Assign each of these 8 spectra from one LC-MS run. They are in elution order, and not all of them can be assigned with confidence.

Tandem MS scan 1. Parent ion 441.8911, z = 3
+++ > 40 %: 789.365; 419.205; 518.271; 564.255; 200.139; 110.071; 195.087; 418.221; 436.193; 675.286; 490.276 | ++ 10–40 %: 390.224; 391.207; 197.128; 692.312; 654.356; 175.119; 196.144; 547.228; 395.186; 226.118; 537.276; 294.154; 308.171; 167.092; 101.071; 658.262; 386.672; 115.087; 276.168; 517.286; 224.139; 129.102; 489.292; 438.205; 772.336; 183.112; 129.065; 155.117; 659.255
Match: QLGHVPQQC[Carbamidomethyl]TR
Conf.: 99%
Intensity explained: 73%; Organism: Mytilus edulis
Peaks accounted for:
a1	101.071
imm. H	110.071
GH-CO internal	167.092
y1	175.119
GH internal	195.087
VP internal	197.128
b2-H2O	224.139
PQ internal	226.118
y2	276.168
GHV internal	294.154
LGH internal	308.171
y6-NH3^2	386.672
GHVP internal	391.207
y6^2	395.186
b4-H2O	418.221
b4-NH3	419.205
y3	436.193
b5-H2O	517.286
b5-NH3	518.271
y4-NH3	547.228
y4	564.255
y5-NH3	675.286
y5	692.312
y6-NH3	772.336
y6	789.365

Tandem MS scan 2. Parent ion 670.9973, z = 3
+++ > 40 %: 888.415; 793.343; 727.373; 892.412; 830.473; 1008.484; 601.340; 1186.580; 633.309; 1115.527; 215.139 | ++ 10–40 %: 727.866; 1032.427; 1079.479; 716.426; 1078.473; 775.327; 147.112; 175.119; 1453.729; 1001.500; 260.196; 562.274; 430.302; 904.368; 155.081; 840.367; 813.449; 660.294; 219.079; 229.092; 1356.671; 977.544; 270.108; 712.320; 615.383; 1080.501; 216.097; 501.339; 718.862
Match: LTN[Deamidated]NNPGIANLGDDNRPSK
Conf.: 40%
Lower-ranked matches: LTNNN[Deamidated]PGIANLGDDNRPSK (prob. 30%); LTNN[Deamidated]NPGIANLGDDNRPSK (prob. 25%)
Localization is not certain.
Peaks accounted for, taking the likeliest candidate:
y1	147.112
b2	215.139
y5	601.340
b7	712.320
y14-NH3^2	718.862
y14^2	727.373
y8	888.415
y9	1001.500
y10	1115.527
y11	1186.580
y13	1356.671
y14	1453.729

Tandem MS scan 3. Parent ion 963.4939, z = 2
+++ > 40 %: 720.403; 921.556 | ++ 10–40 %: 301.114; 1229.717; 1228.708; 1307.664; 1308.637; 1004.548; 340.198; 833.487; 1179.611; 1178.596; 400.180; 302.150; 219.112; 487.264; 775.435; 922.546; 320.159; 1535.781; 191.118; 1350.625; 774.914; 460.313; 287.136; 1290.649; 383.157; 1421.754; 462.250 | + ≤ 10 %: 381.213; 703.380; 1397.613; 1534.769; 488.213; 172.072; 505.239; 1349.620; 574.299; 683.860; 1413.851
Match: FATANIETEDIPNKFSK isolated at M+1
Conf.: 99%
Intensity explained: 43%; Organism: Mytilus edulis
Peaks accounted for:
a2	191.118
b2	219.112
TAN internal	287.136
b3-H2O	302.150
b3	320.159
PNK internal	340.198
y3	381.213
PNKF internal	487.264
b5-NH3	488.213
b5	505.239
PNKFS internal	574.299
y6-NH3	703.380
y6	720.403
y7	833.487
y10	1178.596
y13	1534.769
y13 M+1	1535.781

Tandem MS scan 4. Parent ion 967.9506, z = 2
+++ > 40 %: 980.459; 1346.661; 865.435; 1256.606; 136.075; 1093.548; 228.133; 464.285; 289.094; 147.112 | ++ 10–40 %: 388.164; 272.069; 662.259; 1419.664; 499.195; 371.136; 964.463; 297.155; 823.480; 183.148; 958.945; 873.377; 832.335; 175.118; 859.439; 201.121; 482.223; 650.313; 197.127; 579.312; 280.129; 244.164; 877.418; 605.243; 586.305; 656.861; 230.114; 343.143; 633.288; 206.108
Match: QC[Carbamidomethyl]VQYYLN[Deamidated]GTQDGFLK
Conf.: 99%
Intensity explained: 66%; Organism: Mytilus edulis
Peaks accounted for:
imm. Y	136.075
y1	147.112
VQ internal	228.133
TQ internal	230.114
b2-NH3	272.069
b2	289.094
b3-NH3	371.136
b3	388.164
y4	464.285
y9-NH3^2	482.223
b4-NH3	499.195
y5	579.312
b5-NH3	662.259
y8	865.435
parent-H2O^2	958.945
y9	980.459
y10	1093.548
y11	1256.606
y12	1419.664

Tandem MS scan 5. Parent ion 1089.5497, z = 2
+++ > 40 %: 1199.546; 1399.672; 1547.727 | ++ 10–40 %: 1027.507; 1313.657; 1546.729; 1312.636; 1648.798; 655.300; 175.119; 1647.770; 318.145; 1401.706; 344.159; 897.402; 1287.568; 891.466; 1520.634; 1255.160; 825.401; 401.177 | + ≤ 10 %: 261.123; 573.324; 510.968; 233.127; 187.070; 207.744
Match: VLGPYTFSIGDTTGLSTYER isolated at M+1
Conf.: 90%
Intensity explained: 71%
Peaks accounted for:
y1	175.119
PY-CO internal	233.127
PY internal	261.123
GPY internal	318.145
y5	655.300
y7	825.401
y16-NH3^2	897.402
y9	1027.507
y11	1199.546
y12	1312.636
y13	1399.672
y14	1546.729
y14 M+1	1547.727
y15	1647.770

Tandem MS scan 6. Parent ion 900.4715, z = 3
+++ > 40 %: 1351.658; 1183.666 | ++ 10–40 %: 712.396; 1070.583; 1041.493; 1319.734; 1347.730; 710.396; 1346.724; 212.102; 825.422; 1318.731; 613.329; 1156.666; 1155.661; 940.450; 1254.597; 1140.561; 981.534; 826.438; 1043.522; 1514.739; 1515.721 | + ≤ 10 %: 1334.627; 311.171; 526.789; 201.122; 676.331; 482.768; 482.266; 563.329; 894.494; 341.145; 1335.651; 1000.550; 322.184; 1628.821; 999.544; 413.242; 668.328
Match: IREVDVLSSALYPNVTDDFLQFR isolated at M+2
Conf.: 99%
Intensity explained: 92%; Organism: Mytilus edulis
Peaks accounted for:
LS internal	201.122
PN internal	212.102
PNV internal	311.171
y2	322.184
b7^2	413.242
b10-H2O^2	526.789
y4	563.329
b5	613.329
y11^2	676.331
y5	710.396
b6	712.396
y6	825.422
b8-H2O	894.494
y7	940.450
b9-H2O	981.534
b9	999.544
b9 M+1	1000.550
y8	1041.493
b10	1070.583
y9	1140.561
a11	1155.661
a11 M+1	1156.666
b11	1183.666
y10	1254.597
a12	1318.731
a12 M+1	1319.734
y11-NH3	1334.627
b12	1346.724
b12 M+1	1347.730
y11	1351.658
y12	1514.739

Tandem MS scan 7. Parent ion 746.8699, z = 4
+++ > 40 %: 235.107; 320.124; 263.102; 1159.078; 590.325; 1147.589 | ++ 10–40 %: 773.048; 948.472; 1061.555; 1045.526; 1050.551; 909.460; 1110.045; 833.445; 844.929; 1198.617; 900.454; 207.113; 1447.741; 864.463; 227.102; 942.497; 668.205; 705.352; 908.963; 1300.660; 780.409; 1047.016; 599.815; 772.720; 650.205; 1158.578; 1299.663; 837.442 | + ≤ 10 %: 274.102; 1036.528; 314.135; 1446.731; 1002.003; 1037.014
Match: DFGLSFPESSVQELFTHIDKDGSGTIR isolated at M+2
Conf.: 99%
Intensity explained: 80%; Organism: Mytilus edulis
Peaks accounted for:
PE internal	227.102
a2	235.107
b2	263.102
PES internal	314.135
b3	320.124
y6	590.325
y11^2	599.815
y7	705.352
y21^3	772.720
y21^3 M+1	773.048
y14^2	780.409
y8	833.445
y15^2	844.929
y16-NH3^2	900.454
y16^2	908.963
y16^2 M+1	909.460
y9	948.472
y18^2	1002.003
y19-H2O^2	1036.528
y19-NH3^2	1037.014
y19^2	1045.526
y10	1061.555
y20^2	1110.045
y21^2	1158.578
y21^2 M+1	1159.078
y11	1198.617
y12	1299.663
y12 M+1	1300.660
y13	1446.731
y13 M+1	1447.741

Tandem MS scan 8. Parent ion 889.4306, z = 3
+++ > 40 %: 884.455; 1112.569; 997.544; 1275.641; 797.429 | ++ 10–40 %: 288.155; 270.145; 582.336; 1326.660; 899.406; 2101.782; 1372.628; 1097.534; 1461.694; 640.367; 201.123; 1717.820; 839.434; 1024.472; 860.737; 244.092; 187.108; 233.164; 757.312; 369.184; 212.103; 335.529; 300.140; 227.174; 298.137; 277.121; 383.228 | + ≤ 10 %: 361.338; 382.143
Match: SVTIQDTEQTTWYDLSSQFFLR isolated at M+1
Conf.: 90%
Intensity explained: 67%
Peaks accounted for:
b2	187.108
VT internal	201.123
QD internal	244.092
b3-H2O	270.145
b3	288.155
b4-H2O	383.228
y4	582.336
y6	797.429
y7	884.455
y8	997.544
y9	1112.569
y10	1275.641
b12-H2O	1372.628
y11	1461.694

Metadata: Source species: Mytilus edulis. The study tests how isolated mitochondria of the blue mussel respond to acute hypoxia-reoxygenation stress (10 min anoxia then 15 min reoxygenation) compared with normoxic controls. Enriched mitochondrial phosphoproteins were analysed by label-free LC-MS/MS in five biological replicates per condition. Experimental condition: material: digestive gland mitochondria; extract: phosphoprotein enrichment; treatment: hypoxia-reoxygenation (10 min anoxia, 15 min reoxygenation). For digestion, trypsin was used. MS/MS acquired on Q Exactive.